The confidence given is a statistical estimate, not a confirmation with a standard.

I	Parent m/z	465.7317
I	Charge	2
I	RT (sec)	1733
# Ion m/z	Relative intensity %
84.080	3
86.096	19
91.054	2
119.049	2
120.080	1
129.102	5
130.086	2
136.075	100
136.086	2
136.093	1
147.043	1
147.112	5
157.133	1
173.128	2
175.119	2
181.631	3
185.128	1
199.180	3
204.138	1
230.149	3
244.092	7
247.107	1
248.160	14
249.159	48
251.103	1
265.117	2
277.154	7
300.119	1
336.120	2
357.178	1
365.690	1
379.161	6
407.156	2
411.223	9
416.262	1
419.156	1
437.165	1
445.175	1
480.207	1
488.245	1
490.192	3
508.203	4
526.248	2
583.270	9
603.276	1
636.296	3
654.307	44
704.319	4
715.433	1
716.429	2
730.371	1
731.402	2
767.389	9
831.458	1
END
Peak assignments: 147.112 is y1+ | 248.160 is y2+ | 411.223 is y3+ | 526.248 is y4+ | 583.270 is y5+ | 654.307 is y6+ | 767.389 is y7+ | 277.154 is b2+ | 129.102 is y1-H2O+ | 130.086 is y1-NH3+ | 230.149 is y2-H2O+ | 636.296 is y6-H2O+ | 249.159 is a2+ | 157.133 is LA-CO internal | 185.128 is LA internal | 244.092 is AGD internal | 247.107 is YT-H2O internal | 265.117 is YT internal | 336.120 is GDY internal | 357.178 is LAGD internal | 407.156 is AGDY internal | 437.165 is GDYT internal | 84.080 is imm(K-NH3) | 86.096 is imm(L/I) | 136.075 is imm(Y)
Possible peptides:
  YLAGDYTK: 0.99
Modifications: none
Formula: C43H63N9O14
Theoretical neutral mass: 929.4494 Da
Precursor error: -0.6 ppm
Matched intensity: 85%
Precursor neutral mass: 929.449 Da
Termini: one end was not made by the enzyme
Order not shown by the fragments: none

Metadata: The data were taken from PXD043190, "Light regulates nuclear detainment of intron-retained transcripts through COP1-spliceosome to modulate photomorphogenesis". Derived from Arabidopsis thaliana. Sample conditions: genotype: DCS1 overexpression (YFP tag); treatment: immunoprecipitation bait DCS1 (YFP tag). Enzyme: trypsin. The spectra come from Orbitrap Fusion, and fragmentation was by HCD.